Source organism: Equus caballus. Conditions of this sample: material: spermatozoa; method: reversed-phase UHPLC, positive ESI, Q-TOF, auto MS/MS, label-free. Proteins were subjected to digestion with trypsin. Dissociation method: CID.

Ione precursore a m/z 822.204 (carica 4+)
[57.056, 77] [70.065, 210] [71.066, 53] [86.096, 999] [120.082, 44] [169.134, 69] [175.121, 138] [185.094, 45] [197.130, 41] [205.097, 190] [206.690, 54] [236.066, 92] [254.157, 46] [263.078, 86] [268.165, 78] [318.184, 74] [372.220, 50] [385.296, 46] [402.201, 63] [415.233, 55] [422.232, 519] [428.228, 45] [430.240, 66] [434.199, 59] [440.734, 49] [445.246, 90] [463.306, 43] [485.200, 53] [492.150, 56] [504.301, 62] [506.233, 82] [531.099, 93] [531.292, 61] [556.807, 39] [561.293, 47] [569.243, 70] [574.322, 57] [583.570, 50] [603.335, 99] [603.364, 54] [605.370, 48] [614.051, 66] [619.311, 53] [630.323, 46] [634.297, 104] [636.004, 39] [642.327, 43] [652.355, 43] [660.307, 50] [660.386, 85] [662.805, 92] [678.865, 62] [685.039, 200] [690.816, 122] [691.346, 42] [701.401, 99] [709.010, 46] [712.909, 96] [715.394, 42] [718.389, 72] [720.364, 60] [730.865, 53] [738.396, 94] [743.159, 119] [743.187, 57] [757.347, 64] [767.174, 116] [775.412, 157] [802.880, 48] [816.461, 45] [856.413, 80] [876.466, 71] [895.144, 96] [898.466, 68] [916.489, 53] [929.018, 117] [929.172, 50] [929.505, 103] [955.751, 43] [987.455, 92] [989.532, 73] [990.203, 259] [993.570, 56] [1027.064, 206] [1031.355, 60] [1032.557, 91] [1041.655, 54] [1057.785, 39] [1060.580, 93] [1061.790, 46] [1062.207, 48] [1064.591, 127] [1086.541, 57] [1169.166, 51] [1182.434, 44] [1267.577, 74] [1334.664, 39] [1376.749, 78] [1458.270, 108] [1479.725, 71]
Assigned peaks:
| m/z | ion |
|---|---|
| 175.121 | y1 |
| 504.301 | y4 |
| 603.364 | y5 |
| 660.386 | y6 |
| 775.412 | y7 |
| 1060.580 | y10 |
| 1027.064 | y19++ |
| 685.039 | y19+++ |
| 990.203 | y28+++ |
| 205.097 | b2 |
| 318.184 | b3 |
| 415.233 | b4 |
| 715.394 | b14++ |
| 895.144 | b26+++ |
| 268.165 | int. GLP |
| 630.323 | int. PVGNYV |
| 70.065 | imm(P) |
| 86.096 | imm(L/I) |
| 120.082 | imm(F) |
Likeliest peptide: FGLPSPDHVLGLPVGNYVHLLATIDGVMVVR
Certainty: 90%
Mods: none
Elemental formula: C152H241N39O40S
Backbone bonds with an ion: 11 of 30
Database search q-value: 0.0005
Protein: NADH-cytochrome b5 reductase (CYB5R2, F7DV24)
Position in protein: 73-103
Taxon: Equus caballus
Precursor neutral mass: 3284.787 Da